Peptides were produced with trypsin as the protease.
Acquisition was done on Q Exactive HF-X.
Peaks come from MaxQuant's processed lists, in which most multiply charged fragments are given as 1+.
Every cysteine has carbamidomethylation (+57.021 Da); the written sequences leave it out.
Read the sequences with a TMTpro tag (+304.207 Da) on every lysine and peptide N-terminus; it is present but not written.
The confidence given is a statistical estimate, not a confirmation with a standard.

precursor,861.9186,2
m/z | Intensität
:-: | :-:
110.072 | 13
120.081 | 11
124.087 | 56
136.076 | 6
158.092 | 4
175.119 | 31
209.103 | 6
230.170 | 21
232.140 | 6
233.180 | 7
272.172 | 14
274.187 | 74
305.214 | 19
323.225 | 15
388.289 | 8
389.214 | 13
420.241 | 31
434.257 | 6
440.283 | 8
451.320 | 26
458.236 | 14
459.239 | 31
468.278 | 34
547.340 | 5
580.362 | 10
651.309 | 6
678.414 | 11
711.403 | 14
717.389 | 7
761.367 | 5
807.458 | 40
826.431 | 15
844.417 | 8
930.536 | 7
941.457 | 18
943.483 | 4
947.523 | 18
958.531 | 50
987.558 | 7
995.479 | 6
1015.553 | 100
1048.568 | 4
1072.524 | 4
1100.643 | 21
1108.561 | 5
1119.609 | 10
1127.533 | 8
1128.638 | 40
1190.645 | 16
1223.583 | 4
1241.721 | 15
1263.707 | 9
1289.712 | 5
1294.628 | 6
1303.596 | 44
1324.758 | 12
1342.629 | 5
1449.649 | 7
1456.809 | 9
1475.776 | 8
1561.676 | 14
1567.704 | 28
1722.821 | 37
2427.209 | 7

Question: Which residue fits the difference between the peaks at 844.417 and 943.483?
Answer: gap=99.066; residue=valine (V); residue mass=99.068

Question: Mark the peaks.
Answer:
  274.187 y2
  1303.596 y11
  1722.821 precursor
  175.119 y1
  420.241 b1
  305.214 whole tag
  389.214 y3
  120.081 Imm-F
  844.417 b5
  1449.649 b10
  136.076 Imm-Y
  651.309 y5
  1072.524 b7
  943.483 b6
  158.092 y1-17

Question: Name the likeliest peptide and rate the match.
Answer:
1. N[Deamidated]GYGFVEFDDVR [confident]

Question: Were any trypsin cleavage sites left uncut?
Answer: None present.

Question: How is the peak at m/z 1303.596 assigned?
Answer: The identity of the m/z 1303.596 peak is y11: the last 11 residues (GYGFVEFDDVR), charge 1+.

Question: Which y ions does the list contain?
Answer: y1, y2, y3, y5 and y11.

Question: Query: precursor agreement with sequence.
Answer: Calculated m/z: 861.9184; error: +0.3 ppm.